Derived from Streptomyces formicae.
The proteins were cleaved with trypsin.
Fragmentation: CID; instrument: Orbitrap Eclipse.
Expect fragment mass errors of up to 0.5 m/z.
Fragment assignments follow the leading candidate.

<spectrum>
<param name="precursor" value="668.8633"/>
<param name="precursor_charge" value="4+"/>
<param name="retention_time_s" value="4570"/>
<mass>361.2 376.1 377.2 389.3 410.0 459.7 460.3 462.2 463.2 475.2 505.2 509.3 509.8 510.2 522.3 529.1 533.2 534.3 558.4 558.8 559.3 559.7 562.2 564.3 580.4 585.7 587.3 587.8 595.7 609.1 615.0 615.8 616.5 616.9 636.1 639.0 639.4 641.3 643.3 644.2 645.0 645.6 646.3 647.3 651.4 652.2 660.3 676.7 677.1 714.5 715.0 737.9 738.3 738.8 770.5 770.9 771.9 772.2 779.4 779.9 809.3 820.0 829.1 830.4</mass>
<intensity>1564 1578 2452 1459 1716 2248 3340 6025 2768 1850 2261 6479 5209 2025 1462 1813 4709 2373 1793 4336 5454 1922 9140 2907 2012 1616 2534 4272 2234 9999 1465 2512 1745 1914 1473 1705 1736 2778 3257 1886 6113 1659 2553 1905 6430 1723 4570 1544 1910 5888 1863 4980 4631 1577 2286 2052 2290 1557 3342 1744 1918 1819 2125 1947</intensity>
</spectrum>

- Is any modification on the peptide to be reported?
  Yes. To report: a TMTpro tag on the N-terminus.

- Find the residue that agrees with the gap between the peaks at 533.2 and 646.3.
  Taking the difference yields 113.1, in agreement with leucine or isoleucine (L/I), residue mass 113.1.

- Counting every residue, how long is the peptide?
  It contains 25 residues.

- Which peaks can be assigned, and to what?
  361.2 y3 | 462.2 y4 | 509.3 b6^2 | 533.2 y5 | 558.8 b7^2 | 587.3 b2-H2O or b8^2 | 609.1 y13^2 | 645.0 y14^2 | 646.3 y6 | 830.4 y8

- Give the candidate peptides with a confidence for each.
  (tmtpro)-HYDVVVVGGGPAGASTAALLATEGR
Est. probability: 0.99

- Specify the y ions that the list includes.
  y3, y4, y5, y6, y8, y13 and y14.

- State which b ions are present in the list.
  b6 and b7.

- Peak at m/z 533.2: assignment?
  m/z 533.2 = y5; the last 5 residues (ATEGR), charge 1+.